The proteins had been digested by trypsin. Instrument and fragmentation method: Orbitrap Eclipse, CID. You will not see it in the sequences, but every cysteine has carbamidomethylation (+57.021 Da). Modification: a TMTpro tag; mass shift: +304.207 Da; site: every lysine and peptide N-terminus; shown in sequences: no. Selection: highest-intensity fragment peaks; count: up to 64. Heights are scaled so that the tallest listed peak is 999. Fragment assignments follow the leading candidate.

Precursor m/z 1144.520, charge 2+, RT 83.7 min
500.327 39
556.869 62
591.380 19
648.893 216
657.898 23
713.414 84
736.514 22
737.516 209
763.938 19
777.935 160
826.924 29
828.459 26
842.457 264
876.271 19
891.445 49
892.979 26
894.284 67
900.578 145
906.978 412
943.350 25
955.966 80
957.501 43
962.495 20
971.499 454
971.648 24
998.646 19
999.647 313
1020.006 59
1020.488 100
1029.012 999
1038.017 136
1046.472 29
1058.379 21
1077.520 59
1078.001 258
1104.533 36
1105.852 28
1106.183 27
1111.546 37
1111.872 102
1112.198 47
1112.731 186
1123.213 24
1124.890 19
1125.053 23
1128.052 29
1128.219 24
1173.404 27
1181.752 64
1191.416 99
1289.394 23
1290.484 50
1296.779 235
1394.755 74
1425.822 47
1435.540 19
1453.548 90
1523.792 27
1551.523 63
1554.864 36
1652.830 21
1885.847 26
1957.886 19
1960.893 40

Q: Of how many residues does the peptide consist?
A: 13 residues long.

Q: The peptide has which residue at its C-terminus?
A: The residue is aspartate (D).

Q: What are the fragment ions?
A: 894.284: y7; 1289.394: y10; 1551.523: y12; 737.516: b1; 900.578: b2; 999.647: b3; 1112.731: b4; 1394.755: b6; 1523.792: b7; 1652.830: b8; 826.924: b8^2+; 891.445: b9^2+; 955.966: b10^2+; 1020.488: b11^2+; 1078.001: b12^2+; 876.271: y7-H2O; 1191.416: y10-H3PO4; 1290.484: y11-H3PO4; 1453.548: y12-H3PO4; 1181.752: b5-H3PO4; 1296.779: b6-H3PO4; 648.893: b6-H3PO4^2+; 1425.822: b7-H3PO4; 713.414: b7-H3PO4^2+; 1554.864: b8-H3PO4; 777.935: b8-H3PO4^2+; 842.457: b9-H3PO4^2+; 906.978: b10-H3PO4^2+; 971.499: b11-H3PO4^2+; 1029.012: b12-H3PO4^2+; 971.648: a3

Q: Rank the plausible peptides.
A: KYVIS[+79.9663]DEEEEEDD
Est. probability: 99%

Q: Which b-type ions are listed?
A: b1, b2, b3, b4, b6, b7, b8, b9, b10, b11 and b12.

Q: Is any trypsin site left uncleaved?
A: The chain stayed uncut after K1, which makes 1.

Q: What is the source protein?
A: RNA polymerase-associated protein LEO1 (Leo1, Q5XJE5), residues 655 to 667.

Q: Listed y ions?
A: y7, y10 and y12.